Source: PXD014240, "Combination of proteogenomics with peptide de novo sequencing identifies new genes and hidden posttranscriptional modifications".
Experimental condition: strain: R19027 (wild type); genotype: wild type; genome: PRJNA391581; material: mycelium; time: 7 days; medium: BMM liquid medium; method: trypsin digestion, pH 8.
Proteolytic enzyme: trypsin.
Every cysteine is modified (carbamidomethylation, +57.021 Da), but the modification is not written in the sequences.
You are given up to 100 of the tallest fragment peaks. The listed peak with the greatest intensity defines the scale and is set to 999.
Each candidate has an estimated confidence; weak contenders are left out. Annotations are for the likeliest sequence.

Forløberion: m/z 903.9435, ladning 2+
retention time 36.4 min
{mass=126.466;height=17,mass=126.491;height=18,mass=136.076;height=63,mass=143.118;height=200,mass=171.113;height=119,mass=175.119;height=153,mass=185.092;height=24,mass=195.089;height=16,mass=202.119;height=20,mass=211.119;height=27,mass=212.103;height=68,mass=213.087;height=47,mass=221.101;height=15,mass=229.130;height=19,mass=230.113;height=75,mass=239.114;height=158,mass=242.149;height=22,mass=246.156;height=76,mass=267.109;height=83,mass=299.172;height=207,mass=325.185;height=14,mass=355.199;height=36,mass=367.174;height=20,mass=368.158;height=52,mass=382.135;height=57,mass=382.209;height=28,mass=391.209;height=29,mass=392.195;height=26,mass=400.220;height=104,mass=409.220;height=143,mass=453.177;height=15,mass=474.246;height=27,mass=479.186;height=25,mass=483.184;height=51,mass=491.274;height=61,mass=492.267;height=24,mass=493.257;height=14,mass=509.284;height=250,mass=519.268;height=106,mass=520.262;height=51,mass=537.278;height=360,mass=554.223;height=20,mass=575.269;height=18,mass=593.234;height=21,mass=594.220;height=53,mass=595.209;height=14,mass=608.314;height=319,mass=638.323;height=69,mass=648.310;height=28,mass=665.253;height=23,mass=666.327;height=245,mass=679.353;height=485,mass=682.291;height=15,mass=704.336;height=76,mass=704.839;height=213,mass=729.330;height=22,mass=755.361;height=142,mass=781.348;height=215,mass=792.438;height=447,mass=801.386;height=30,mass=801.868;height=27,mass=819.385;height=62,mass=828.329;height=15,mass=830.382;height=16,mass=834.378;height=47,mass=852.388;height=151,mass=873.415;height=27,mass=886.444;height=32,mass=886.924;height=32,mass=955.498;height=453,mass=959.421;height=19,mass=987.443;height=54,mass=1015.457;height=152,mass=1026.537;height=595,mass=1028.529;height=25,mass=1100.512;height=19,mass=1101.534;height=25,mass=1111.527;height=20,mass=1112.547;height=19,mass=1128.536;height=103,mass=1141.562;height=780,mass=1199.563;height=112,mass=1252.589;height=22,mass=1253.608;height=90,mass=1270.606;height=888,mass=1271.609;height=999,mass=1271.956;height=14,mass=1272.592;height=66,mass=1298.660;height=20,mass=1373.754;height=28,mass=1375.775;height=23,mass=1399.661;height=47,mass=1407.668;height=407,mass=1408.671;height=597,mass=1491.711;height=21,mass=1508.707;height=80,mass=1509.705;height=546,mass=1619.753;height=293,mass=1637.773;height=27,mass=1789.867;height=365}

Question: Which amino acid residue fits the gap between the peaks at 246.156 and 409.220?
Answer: The gap is 163.064, which matches tyrosine (Y), residue mass 163.063.

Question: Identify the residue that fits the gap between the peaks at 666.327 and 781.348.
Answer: The spacing comes out at 115.021. That corresponds to aspartate (D), residue mass 115.027.

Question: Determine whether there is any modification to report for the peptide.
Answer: No, none.

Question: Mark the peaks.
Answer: y(1) = 175.119, y(2) = 246.156, y(3) = 409.220, y(5) = 608.314, y(6) = 679.353, y(7) = 792.438, y(8) = 955.498, y(9) = 1026.537, y(10) = 1141.562, y(12) = 1407.668, y(12)(2+) = 704.336, y(13) = 1508.707, b(2) = 171.113, b(3) = 299.172, b(4) = 400.220, b(5) = 537.278, b(6) = 666.327, b(7) = 781.348, b(8) = 852.388, b(9) = 1015.457, b(10) = 1128.536, b(11) = 1199.563, b(12) = 1270.606, y(2)-NH3 = 229.130, y(3)-H2O = 391.209, y(3)-NH3 = 392.195, y(14)-NH3 = 1619.753, b(4)-H2O = 382.209, b(5)-H2O = 519.268, b(6)-H2O = 648.310, b(8)-H2O = 834.378, b(12)-H2O = 1252.589, a(2) = 143.118, a(5) = 509.284, a(6) = 638.323, int QT-CO = 202.119, int TH-CO = 211.119, int QT-H2O = 212.103, int QT = 230.113, int TH = 239.114, int IQ = 242.149, int HE = 267.109, int QTH = 367.174, int THE = 368.158, int HED = 382.135, int HEDA = 453.177, int THED = 483.184, imm. Y = 136.076, b(12) isotope = 1271.609, y(12) isotope = 1408.671

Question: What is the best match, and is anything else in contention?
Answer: GIQTHEDAYLAAQYAR
How sure: 99%
Other possibilities: none

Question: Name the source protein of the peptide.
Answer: L-lactate dehydrogenase (cytochrome) (SMACR_00310, A0A8S9A964), residues 361 to 376.

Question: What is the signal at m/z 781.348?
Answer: Ion b(7) is the peak at m/z 781.348: the first 7 residues (GIQTHED), charge 1+.